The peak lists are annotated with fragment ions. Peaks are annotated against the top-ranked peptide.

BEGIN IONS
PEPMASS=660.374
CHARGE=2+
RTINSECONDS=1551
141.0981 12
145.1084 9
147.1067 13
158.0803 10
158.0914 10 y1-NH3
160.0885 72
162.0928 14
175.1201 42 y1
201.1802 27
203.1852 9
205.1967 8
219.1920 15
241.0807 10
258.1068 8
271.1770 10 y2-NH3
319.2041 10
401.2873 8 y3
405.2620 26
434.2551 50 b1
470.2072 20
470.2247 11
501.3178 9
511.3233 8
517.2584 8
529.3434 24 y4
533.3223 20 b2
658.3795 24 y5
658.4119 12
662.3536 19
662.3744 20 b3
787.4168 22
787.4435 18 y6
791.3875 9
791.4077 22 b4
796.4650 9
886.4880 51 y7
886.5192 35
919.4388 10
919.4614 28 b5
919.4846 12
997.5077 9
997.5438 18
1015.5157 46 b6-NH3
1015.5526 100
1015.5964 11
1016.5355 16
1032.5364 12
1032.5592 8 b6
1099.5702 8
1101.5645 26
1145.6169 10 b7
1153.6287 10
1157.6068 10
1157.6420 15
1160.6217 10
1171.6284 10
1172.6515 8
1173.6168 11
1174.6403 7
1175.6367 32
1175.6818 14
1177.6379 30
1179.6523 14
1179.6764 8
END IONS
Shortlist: {"(+304.21)-EVEEQLIR": "99%"}
Mods: an iTRAQ 8-plex tag on the N-terminus
Chemical formula: C50[13C]7H98N15[15N]O19
Cleavages seen: 7 of 7
From protein: Chondroitin sulfate proteoglycan 4 (Cspg4, Q8VHY0)
Protein positions: 1429-1436
Neutral mass: 1318.733 Da

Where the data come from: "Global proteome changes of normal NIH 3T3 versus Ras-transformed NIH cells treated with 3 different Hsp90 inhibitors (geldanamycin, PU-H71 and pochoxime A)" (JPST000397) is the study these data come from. The sample is from Mus musculus. Proteolysis: trypsin. Source instrument: TripleTOF 5600.